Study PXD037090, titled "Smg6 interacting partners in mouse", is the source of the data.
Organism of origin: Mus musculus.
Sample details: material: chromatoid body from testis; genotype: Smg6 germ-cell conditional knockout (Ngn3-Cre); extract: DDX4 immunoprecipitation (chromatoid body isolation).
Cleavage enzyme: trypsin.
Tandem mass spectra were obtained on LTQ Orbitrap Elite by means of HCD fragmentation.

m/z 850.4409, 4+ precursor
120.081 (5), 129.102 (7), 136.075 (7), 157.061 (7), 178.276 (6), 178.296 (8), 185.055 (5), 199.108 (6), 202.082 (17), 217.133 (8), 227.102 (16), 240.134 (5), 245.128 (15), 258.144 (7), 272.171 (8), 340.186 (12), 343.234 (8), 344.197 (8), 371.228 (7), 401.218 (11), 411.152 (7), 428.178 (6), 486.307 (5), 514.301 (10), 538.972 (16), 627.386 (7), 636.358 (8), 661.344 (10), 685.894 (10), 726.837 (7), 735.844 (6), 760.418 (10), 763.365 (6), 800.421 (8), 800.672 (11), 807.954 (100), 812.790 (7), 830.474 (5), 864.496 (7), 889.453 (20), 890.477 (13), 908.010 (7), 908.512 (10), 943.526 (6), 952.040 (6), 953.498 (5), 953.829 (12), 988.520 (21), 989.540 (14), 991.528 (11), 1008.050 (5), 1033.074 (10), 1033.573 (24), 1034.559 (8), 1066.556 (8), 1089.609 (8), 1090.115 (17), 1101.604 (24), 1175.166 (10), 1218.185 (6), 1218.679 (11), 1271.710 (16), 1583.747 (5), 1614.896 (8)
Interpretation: SNPELFFEKYEEASIPFVGILVEVTC[Carbamidomethyl]KPR (confidence 0.99)
Error: +2.3 ppm | Explained intensity: 67% | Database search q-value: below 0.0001 | Protein's organism: Mus musculus | Precursor neutral mass: 3397.734 Da | Residues whose order the peaks leave open: S1-N2, P3-E4, F6-E11, P16-F17, G19-I20, T25-K27, P28-R29
Fragment annotation:
807.95 → y14^2+
1101.60 → y9
988.52 → y8
889.45 → y7
202.08 → b2
1271.71 → y11
227.10 → internal PE
538.97 → y14^3+
245.13 → internal PF
953.83 → y24^3+ isotope
340.19 → internal PEL
401.22 → internal PFVG
661.34 → y5
908.51 → y16^2+ isotope
760.42 → y6
685.89 → y12^2+
514.30 → internal PFVGI
1614.90 → y14
272.17 → y2
217.13 → internal PF-28
636.36 → y11^2+
344.20 → internal PFV
1066.56 → y27^3+
411.15 → b4-17
258.14 → internal EK
136.08 → Y immonium
908.01 → y16^2+
864.50 → y15^2+
627.39 → internal PFVGIL
199.11 → internal PE-28
428.18 → b4
943.53 → y17^2+
763.37 → internal PELFFE
953.50 → y24^3+
1008.05 → y18^2+
120.08 → F immonium
240.13 → internal EK-18
185.06 → b2-17